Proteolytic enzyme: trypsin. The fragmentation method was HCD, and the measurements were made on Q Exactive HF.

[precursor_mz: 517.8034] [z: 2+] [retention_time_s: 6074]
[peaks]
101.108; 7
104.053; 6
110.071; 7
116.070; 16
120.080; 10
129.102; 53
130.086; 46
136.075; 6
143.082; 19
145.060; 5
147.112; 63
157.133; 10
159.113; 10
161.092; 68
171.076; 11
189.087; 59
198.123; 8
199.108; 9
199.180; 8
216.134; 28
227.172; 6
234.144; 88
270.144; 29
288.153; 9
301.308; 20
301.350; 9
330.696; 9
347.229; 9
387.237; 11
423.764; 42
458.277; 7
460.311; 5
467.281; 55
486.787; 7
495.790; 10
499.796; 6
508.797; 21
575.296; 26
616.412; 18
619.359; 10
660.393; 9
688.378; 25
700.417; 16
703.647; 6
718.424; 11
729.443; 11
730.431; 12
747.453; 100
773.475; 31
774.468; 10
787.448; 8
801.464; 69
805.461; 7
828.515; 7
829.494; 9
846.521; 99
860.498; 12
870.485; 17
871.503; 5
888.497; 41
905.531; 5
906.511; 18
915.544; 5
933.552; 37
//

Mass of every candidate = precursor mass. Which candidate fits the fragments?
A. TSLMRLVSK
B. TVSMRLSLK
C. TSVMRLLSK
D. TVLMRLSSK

C, peptide TSVMRLLSK. Matched b and y fragment ions: 9 for A, 11 for B, 16 for C and 6 for D.

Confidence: 99%
Peak annotations: immonium K at 101.108, immonium M at 104.053, y1-H2O at 129.102, y1-NH3 at 130.086, y1 at 147.112, a2 at 161.092, b2-H2O at 171.076, b2 at 189.087, y2-H2O at 216.134, y2 at 234.144, b3-H2O at 270.144, b3 at 288.153, y3 at 347.229, y7²⁺ at 423.764, y8-H2O²⁺ at 458.277, y4 at 460.311, y8²⁺ at 467.281, prec-H2O²⁺ at 508.797, b5 at 575.296, y5 at 616.412, b6 at 688.378, y6-H2O at 729.443, y6-NH3 at 730.431, y6 at 747.453, b7 at 801.464, y7-H2O at 828.515, y7-NH3 at 829.494, y7 at 846.521, a8 at 860.498, b8-H2O at 870.485, b8 at 888.497, y8-H2O at 915.544, y8 at 933.552